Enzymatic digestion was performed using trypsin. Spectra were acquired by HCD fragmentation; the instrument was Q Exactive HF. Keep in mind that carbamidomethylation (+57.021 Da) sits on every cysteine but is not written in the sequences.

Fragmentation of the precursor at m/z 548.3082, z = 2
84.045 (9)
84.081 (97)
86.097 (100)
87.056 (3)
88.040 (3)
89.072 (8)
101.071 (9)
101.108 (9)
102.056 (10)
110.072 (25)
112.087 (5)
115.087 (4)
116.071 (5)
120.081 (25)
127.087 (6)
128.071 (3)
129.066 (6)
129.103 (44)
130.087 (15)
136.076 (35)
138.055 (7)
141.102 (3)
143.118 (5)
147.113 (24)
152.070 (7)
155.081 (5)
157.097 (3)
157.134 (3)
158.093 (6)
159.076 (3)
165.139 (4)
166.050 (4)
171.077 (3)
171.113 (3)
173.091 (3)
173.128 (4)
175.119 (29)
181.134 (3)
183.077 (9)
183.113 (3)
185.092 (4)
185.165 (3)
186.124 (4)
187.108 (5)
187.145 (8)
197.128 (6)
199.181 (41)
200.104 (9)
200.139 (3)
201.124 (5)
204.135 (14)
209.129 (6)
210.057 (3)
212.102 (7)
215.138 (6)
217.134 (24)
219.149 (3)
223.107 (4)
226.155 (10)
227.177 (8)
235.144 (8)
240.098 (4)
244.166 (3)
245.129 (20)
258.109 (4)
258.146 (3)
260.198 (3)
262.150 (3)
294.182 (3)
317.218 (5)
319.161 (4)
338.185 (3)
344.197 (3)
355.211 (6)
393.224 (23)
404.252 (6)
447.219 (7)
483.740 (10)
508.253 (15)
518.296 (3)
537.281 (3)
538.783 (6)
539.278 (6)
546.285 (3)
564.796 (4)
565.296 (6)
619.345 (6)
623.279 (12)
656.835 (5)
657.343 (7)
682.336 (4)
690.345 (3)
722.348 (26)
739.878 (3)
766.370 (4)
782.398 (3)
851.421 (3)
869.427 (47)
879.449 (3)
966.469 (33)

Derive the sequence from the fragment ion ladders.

For precursor m/z 548.3082 and charge 2+: neutral mass 1094.602 Da.

y ions: C-terminus first, starting mass water plus a proton (19.018):
y1 147.113: +128.095 = K
y2 260.198: +113.085 = L/I
y3 317.218: +57.020 = G
y4 404.252: +87.034 = S
y5 518.296: +114.044 = N
y6 619.345: +101.049 = T
y7 782.398: +163.053 = Y
y8 869.427: +87.029 = S
Subtracting the last y ion from MH+: 226.18 = possibly L/I + L/I

These steps get as far as (226.18 Da)SYTNSGLK, leaving the gaps open. Leu and Ile weigh the same, so both are written L.

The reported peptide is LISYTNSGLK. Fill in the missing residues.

LI accounts for the 226.18 gap (calc. 226.168).
Calculated mass 1094.597 Da; observed 1094.602 Da.

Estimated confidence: 0.99
Labelled peaks:
* 84.081 = Imm-K-NH3
* 86.097 = Imm-L/I
* 87.056 = Imm-N
* 101.108 = Imm-K
* 129.103 = y1-H2O
* 130.087 = y1-NH3
* 136.076 = Imm-Y
* 147.113 = y1
* 199.181 = a2
* 227.177 = b2
* 258.146 = internal SGL
* 260.198 = y2
* 317.218 = y3
* 404.252 = y4
* 518.296 = y5
* 619.345 = y6
* 782.398 = y7
* 851.421 = y8-H2O
* 869.427 = y8